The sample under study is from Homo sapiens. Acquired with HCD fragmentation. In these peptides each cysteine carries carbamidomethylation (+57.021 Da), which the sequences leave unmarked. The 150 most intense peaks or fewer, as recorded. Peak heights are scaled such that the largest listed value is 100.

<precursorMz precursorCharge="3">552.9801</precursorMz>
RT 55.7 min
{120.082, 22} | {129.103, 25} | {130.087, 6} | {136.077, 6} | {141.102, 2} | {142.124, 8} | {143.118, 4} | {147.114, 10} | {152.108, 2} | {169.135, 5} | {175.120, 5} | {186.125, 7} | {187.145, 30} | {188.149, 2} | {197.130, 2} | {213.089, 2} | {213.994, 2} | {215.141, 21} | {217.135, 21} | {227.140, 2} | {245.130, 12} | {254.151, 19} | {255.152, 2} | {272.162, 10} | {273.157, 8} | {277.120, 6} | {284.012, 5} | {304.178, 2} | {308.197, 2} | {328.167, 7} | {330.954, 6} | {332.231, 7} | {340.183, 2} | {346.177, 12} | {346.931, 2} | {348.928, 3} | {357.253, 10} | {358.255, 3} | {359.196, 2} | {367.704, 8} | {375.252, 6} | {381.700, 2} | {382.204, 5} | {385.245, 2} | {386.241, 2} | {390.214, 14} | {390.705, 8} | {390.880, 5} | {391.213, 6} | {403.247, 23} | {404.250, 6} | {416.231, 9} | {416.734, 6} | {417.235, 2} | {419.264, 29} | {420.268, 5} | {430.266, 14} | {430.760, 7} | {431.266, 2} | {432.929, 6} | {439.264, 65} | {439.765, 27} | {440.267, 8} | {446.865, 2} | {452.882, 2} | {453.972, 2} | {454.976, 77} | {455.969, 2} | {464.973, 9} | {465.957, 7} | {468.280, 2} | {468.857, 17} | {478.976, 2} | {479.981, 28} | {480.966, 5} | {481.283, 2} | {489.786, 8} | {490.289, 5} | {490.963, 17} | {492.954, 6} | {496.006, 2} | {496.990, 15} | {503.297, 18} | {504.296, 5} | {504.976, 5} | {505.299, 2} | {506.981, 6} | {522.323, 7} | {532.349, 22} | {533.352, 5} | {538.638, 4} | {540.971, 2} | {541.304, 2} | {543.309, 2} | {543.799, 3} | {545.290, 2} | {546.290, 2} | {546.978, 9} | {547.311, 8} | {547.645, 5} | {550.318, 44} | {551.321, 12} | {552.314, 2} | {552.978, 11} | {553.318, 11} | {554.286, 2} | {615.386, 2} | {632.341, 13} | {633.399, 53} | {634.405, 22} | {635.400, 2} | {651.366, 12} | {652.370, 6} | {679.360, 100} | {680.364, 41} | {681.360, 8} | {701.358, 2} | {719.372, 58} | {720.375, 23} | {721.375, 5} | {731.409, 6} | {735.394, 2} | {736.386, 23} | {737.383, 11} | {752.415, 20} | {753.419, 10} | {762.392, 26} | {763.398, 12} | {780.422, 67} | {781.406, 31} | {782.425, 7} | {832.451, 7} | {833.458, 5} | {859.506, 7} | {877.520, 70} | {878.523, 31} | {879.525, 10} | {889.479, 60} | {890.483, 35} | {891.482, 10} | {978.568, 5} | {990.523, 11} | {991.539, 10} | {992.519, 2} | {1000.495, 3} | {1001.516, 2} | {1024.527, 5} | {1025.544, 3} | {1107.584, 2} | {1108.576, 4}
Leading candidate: RFVFETPFTLSGKK
Reliability: 99%
Molecular formula: C79H121N19O20 | Precursor error: +9.0 ppm | Bond coverage: 10 of 13 | Source protein: Dedicator of cytokinesis protein 10 (DOCK10, Q96BY6) | Residues the ladder does not order: R1-F2, P7-F8, G12-K13
Peaks accounted for:
imm. F: 120.082
y1-H2O: 129.103
y1-NH3: 130.087
y1: 147.114
int(SGK): 273.157
b2: 304.178
y6-H2O 2+: 308.197
int(TPF-H2O): 328.167
y3: 332.231
b5 2+: 340.183
int(TPF): 346.177
int(TLSG): 359.196
a3: 375.252
b6-H2O 2+: 381.700
int(LSGK): 386.241
b6 2+: 390.705
b3: 403.247
b3 isotope: 404.250
y4: 419.264
y4 isotope: 420.268
y8 2+: 439.264
y8 2+ isotope: 439.765
y8 2+ 2nd isotope: 440.267
y9 2+: 489.786
y9 2+ isotope: 490.289
a4: 522.323
y5: 532.349
y5 isotope: 533.352
p-H2O 3+: 546.978
p-H2O 3+ isotope: 547.311
p-H2O 3+ 2nd isotope: 547.645
b4: 550.318
b4 isotope: 551.321
p 3+: 552.978
y6-H2O: 615.386
y6: 633.399
y6 isotope: 634.405
a5: 651.366
a5 isotope: 652.370
b5: 679.360
b5 isotope: 680.364
b6-H2O: 762.392
b6-H2O isotope: 763.398
y8-H2O: 859.506
y8: 877.520
y8 isotope: 878.523
y8 2nd isotope: 879.525
y9: 978.568
b8: 1024.527
Another precursor seems to contribute: LTGLSEISQR, 2+, precursor 552.31. Ions: y1 175.120, b2 215.141, b3 272.162, b4 385.245, y3 390.214, y4 503.297, y5 632.341, y6 719.372, y8 889.479, y9 990.523